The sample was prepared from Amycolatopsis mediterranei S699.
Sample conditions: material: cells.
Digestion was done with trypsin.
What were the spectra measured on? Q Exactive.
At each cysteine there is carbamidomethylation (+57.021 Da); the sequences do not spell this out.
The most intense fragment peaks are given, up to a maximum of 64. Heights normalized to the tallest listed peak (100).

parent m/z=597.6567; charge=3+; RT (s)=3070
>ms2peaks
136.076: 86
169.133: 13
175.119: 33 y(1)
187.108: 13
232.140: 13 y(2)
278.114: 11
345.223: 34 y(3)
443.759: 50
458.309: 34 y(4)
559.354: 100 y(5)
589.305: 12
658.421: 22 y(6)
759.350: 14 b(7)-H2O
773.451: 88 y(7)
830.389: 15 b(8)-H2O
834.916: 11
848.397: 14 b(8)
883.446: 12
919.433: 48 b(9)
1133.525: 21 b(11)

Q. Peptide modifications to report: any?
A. None to report.

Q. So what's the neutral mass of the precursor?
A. 1789.948 Da, from (m/z − 1.00728) × 3.

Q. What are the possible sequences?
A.
- EWPHGVAAAVDVTLLGR 99%

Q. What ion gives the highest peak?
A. Ion y(5) is the peak at m/z 559.354: the last 5 residues (TLLGR), charge 1+.

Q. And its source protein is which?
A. Phosphate-specific transport system accessory protein PhoU (RAM_46175, A0A9R0UEB2), residues 172 to 188.

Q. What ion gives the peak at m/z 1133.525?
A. The ion observed at m/z 1133.525 is b(11). It represents the first 11 residues (EWPHGVAAAVD), charge 1+.

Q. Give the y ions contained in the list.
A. y1, y2, y3, y4, y5, y6 and y7.